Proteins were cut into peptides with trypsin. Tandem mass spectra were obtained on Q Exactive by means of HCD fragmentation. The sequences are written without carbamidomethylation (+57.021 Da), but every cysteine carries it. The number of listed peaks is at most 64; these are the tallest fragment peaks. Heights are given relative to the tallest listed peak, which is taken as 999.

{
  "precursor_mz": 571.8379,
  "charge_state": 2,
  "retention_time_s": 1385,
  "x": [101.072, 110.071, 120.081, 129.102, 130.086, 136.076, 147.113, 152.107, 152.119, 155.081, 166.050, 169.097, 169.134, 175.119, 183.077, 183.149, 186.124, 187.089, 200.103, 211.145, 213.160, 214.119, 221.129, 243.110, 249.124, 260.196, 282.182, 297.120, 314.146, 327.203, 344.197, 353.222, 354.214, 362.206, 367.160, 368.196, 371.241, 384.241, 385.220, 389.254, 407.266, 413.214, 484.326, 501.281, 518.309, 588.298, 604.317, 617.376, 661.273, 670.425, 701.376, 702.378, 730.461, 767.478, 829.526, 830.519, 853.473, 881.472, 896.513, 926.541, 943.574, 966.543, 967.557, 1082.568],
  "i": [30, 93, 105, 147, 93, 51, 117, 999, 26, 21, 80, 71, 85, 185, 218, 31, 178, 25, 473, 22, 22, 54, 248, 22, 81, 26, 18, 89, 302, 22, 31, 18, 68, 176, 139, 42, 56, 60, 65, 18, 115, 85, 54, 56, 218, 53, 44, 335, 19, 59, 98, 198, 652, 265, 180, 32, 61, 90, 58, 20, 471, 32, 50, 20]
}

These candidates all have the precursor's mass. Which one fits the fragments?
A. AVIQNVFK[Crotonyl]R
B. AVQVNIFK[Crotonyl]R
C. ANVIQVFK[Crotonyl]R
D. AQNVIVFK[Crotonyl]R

D, which is AQNVIVFK[Crotonyl]R. A count of matched b and y ions gives 4 for A, 3 for B, 4 for C and 10 for D.

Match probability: 99%
Labelled peaks: 101.072: imm. Q, 120.081: imm. F, 175.119: y1, 183.077: b2-NH3, 186.124: int. NV-CO, 200.103: b2, 213.160: int. VI, 214.119: int. NV, 243.110: int. QN, 297.120: b3-NH3, 314.146: b3, 327.203: int. NVI, 344.197: int. FK[Crotonyl], 354.214: y2-NH3, 371.241: y2, 385.220: a4, 413.214: b4, 501.281: y3-NH3, 518.309: y3, 617.376: y4, 730.461: y5, 829.526: y6, 926.541: y7-NH3, 943.574: y7